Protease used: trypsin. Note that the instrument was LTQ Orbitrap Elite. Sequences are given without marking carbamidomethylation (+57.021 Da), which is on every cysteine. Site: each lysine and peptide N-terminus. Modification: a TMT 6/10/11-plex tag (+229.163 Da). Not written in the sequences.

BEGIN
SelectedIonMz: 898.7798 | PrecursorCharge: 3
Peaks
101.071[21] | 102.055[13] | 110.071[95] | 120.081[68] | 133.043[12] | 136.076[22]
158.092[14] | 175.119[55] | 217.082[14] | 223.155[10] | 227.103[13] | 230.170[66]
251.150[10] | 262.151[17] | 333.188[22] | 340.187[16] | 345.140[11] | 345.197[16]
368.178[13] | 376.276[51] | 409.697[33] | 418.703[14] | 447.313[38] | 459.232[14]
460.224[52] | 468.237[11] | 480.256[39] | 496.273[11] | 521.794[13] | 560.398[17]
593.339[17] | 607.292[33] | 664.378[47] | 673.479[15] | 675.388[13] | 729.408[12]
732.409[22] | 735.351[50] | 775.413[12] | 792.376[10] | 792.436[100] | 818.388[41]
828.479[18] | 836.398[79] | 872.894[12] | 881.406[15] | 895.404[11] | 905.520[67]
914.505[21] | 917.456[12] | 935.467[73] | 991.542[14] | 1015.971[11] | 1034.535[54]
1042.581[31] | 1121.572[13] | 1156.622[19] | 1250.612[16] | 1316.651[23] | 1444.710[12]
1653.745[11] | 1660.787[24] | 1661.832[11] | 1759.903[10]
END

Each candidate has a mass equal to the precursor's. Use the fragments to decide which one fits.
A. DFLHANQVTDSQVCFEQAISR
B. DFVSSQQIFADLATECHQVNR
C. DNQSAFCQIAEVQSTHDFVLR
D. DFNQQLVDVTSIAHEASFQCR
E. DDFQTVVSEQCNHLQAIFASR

Option E.

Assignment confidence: 99%
Marked peaks:
m/z 792.436: y(7)
m/z 110.071: H immonium
m/z 836.398: b(5)
m/z 935.467: b(6)
m/z 120.081: F immonium
m/z 905.520: y(8)
m/z 230.170: tag ion
m/z 175.119: y(1)
m/z 1034.535: b(7)
m/z 460.224: b(2)
m/z 735.351: b(4)
m/z 664.378: y(6)
m/z 818.388: b(5)-H2O
m/z 480.256: y(4)
m/z 607.292: b(3)
m/z 1042.581: y(9)
m/z 1660.787: y(14)
m/z 1316.651: y(11)
m/z 333.188: y(3)
m/z 101.071: Q immonium
m/z 1156.622: y(10)
m/z 262.151: y(2)
m/z 593.339: y(5)
m/z 345.197: b(1)
m/z 1250.612: b(9)
m/z 217.082: internal-SE
m/z 158.092: y(1)-NH3
m/z 521.794: y(9)++
m/z 102.055: E immonium
m/z 1121.572: b(8)
m/z 133.043: C(cam) immonium
m/z 775.413: y(7)-NH3
m/z 1444.710: y(12)
m/z 917.456: b(6)-H2O
m/z 1015.971: b(15)++
m/z 345.140: internal-SEQ
m/z 895.404: b(13)++
m/z 223.155: internal-HL-CO
m/z 251.150: internal-HL